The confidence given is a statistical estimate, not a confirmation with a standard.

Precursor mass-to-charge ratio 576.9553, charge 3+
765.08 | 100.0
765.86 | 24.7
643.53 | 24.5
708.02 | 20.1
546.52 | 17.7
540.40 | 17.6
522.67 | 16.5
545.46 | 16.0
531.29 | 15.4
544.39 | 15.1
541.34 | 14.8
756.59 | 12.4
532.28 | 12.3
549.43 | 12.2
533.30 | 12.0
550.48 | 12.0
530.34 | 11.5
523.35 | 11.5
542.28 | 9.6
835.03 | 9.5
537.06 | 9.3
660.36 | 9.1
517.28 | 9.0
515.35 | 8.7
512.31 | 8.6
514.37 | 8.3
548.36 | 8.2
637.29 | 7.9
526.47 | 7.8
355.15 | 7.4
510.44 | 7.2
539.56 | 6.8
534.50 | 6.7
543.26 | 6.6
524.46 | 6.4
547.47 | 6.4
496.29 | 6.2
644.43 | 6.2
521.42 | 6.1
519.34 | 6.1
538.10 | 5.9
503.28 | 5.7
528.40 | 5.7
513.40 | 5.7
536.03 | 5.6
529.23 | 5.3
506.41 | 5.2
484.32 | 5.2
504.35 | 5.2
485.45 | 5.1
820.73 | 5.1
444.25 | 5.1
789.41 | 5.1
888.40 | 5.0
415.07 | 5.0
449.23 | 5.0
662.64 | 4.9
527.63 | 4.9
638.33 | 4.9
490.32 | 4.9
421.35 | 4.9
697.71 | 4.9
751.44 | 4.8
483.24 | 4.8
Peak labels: {"y4": 546.52, "y5 +N": 660.36, "y6 +E": 789.41, "y7 +V": 888.40, "y8++ +R": 522.67, "y10++ +QL": 643.53, "y11++ +E": 708.02, "y12++ +N": 765.08, "b4": 444.25, "y4 iso1": 547.47}
Best candidate: AENEQLRVENEELR (confident)
Theoretical neutral mass: 1727.8438 Da
Error: +0.1 ppm
Cleavages seen: 8 of 13
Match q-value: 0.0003
From protein: Flagellar attachment zone protein 1 conserved domain-containing protein (C4B63_49g71, A0A2V2V4Z1)
Species: Trypanosoma cruzi
Measured neutral mass: 1727.844 Da
Residues whose order the peaks leave open: A1-E2, Q5-L6, E11-R14

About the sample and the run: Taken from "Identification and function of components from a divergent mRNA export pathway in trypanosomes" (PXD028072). The material is from Trypanosoma cruzi Dm28c. Recorded for this sample: strain: Dm28c; genotype: wild type. The protein sample was treated with trypsin for digestion. Data were collected on LTQ Orbitrap XL ETD. Fragment tolerance: 0.5 m/z.